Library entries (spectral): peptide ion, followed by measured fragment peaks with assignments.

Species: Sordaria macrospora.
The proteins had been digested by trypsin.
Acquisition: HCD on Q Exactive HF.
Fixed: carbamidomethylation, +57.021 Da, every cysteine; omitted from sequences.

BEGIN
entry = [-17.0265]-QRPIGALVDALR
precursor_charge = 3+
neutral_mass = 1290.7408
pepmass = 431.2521
98.985   31
109.499   3
123.042   3
149.045   6
167.056   8
169.600   4
175.120   8 <y1+>
208.953   6
210.952   4
213.391   4
222.166   4
224.505   4
240.824   4
268.139   5 <b2+>
294.308   4
305.096   4
340.980   4
343.016   5
359.028   14
359.240   21 <y3+>
361.027   80
413.077   100
474.267   35 <y4+>
535.299   8 <b5+>
573.338   21 <y5+>
578.340   16 <a6+>
606.341   35 <b6+>
691.426   16 <a7+>
719.417   20 <b7+>
866.680   4
1027.843   4
END
Conf.: probable

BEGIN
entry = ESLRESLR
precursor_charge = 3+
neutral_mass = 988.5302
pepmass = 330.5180
69.071   4
70.066   43
83.234   4
84.819   4
86.097   100 <imm L/I>
87.056   7
98.985   43
102.056   6 <a1+>
110.072   6
112.088   8 <imm R-NH3>
126.056   37
129.103   5
153.066   6
154.050   25
171.077   27
173.128   7
175.120   50 <y1+>
176.989   7
189.088   62 <a2+>
197.128   10
215.139   9
217.020   8
217.082   25 <b2+>
235.031   26
288.204   5 <y2+>
305.087   5
387.237   6 <y6++>
400.234   9
427.277   7
452.258   5
504.273   8 <y4+>
568.678   4
643.349   17 <y5-NH3+>
646.716   5
660.385   15 <y5+>
END
Conf.: probable

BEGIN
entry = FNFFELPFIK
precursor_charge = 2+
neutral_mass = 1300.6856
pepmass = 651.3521
120.081   100 <imm F>
147.113   9 <y1+>
201.126   8
209.115   7
217.097   11
234.123   9 <a2+>
245.091   8 <b2-NH3+>
245.128   10 <int PF>
260.197   14 <y2+>
262.120   37 <b2+>
305.104   11
350.470   8
359.027   25
424.186   8 <int FFE>
504.318   38 <y4+>
893.515   11 <y7+>
1017.648   7
1124.642   7
1193.528   7
1335.454   13
1335.808   17
END
Conf.: secure

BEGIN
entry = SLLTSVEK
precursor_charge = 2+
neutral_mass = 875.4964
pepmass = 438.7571
70.066   5
72.082   5 <imm V>
75.368   1
84.081   5 <imm K-NH3>
86.097   35 <imm L/I>
87.056   3
97.762   1
128.108   2
129.103   6 <y1-H2O+>
130.087   2 <y1-NH3+>
142.361   1
147.113   5 <y1+>
173.112   2
173.129   100 <a2+>
173.146   1
175.119   2
197.128   1 <int LT-H2O>
201.124   20 <b2+>
215.139   3 <int LT>
240.134   2
258.145   8 <y2-H2O+>
266.150   2
276.155   8 <y2+>
284.162   5
305.109   2
322.058   1
355.230   1
375.225   2 <y3+>
383.229   2
401.237   2 <int LTSV>
417.201   2 <int TSVE>
430.278   2
462.254   6 <y4+>
502.991   1
563.307   12 <y5+>
658.384   2 <y6-H2O+>
676.388   15 <y6+>
END
Conf.: secure

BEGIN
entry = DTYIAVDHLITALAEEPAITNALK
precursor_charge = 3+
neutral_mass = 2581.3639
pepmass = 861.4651
185.129   14 <int IA>
189.088   5 <a2+>
201.088   19 <int AE>
209.092   4 <int EP-H2O>
213.280   3
217.081   4 <b2+>
227.102   5 <int EP>
241.083   4 <int EE-H2O>
249.159   4 <int YI-CO>
259.093   13 <int EE>
260.199   5 <y2+>
277.156   4 <int YI>
282.181   14 <int PAI>
287.136   12 <int TNA>
305.084   13
331.233   5 <y3+>
335.644   3
362.133   24 <b3-H2O+>
365.220   6
366.176   4 <int DHL>
380.146   17 <b3+>
400.217   7 <int AITN>
445.278   14 <y4+>
493.231   6 <b4+>
536.283   7
540.319   4
546.328   31 <y5+>
551.281   5
564.266   5 <b5+>
568.310   12 <int PAITNA>
599.379   3
600.380   7
649.369   7
659.410   16 <y6+>
663.340   4 <b6+>
730.450   7 <y7+>
732.400   12
810.465   4 <y8-NH3+>
827.501   100 <y8+>
915.426   13 <b8+>
956.544   16 <y9+>
1028.508   37 <b9+>
1085.590   33 <y10+>
1087.622   14
1088.610   14
1141.598   28 <b10+>
1143.567   5
1156.635   24 <y11+>
1157.612   6
1182.564   4
1198.596   5
1224.621   15 <b11-H2O+>
1242.643   6 <b11+>
1269.701   6 <y12+>
1295.656   19 <b12-H2O+>
1313.670   34 <b12+>
1426.762   7 <b13+>
END
Conf.: secure

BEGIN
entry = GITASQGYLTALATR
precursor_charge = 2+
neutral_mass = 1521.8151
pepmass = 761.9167
120.081   13
143.118   25 <a2+>
171.113   14 <b2+>
175.119   20 <y1+>
223.284   22
254.150   26 <b3-H2O+>
272.160   17 <b3+>
303.243   12
305.096   25
348.164   13
362.154   13
490.381   13
632.375   20 <y6+>
745.454   20 <y7+>
876.448   15
965.548   100 <y9+>
966.526   17
1060.125   14
1093.598   14 <y10+>
1180.628   60 <y11+>
END
Conf.: secure